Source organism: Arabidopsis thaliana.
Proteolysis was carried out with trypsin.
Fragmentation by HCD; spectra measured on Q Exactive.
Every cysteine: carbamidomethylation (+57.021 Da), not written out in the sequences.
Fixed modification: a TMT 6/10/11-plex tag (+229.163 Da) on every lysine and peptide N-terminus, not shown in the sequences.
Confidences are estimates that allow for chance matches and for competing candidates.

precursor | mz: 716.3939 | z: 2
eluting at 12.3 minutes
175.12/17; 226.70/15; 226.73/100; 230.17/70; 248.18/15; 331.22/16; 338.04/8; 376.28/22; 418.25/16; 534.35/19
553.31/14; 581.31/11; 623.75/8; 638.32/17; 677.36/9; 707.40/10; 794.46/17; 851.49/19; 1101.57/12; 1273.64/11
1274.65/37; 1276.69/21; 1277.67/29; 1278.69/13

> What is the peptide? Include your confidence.
TSYGPYGTK (prob. 99%)

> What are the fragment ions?
230.17 -> whole tag; 331.22 -> b(1); 376.28 -> y(1); 418.25 -> b(2); 534.35 -> y(3); 553.31 -> a(3); 581.31 -> b(3); 638.32 -> b(4); 707.40 -> parent-18^2; 794.46 -> y(5); 851.49 -> y(6); 1101.57 -> y(8)

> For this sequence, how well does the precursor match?
The deviation from the calculated m/z of 716.3978 is -5.5 ppm.